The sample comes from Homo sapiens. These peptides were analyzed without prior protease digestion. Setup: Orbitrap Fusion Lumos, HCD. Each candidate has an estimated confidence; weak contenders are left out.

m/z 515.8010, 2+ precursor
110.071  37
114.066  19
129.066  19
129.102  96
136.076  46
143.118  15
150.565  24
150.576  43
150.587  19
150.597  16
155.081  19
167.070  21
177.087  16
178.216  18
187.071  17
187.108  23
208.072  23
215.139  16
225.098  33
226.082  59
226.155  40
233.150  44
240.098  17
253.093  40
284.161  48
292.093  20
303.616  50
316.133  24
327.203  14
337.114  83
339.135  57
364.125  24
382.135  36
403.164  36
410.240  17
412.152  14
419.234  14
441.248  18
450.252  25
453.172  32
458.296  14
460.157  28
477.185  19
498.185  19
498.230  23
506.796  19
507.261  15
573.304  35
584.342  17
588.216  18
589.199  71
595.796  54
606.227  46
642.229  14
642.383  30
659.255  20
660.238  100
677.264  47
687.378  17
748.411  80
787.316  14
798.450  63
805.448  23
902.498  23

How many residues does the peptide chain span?
Length: 9 residues.

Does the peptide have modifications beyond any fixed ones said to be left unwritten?
No, none to report.

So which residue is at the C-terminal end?
It is leucine or isoleucine (L/I).

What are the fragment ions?
m/z 233.150: y2 +TI
m/z 458.296: y4 +PK
m/z 642.383: y6 +PS
m/z 805.448: y7 +Y
m/z 902.498: y8 +P
m/z 226.155: b2 +KP
m/z 573.304: b5 +YPS
m/z 798.450: b7 +PK
m/z 450.252: b8 2+ +T
m/z 215.139: y2-H2O
m/z 441.248: b8-H2O 2+
m/z 506.796: precursor-H2O 2+
m/z 136.076: imm Y

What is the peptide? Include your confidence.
{"KPYPSPKTI": "near certain, 99%"}

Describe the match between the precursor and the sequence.
The mass error is +1.5 ppm, as the calculated m/z is 515.8002.

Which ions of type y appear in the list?
y2, y4, y6, y7 and y8.

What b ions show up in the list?
b2, b5, b7 and b8.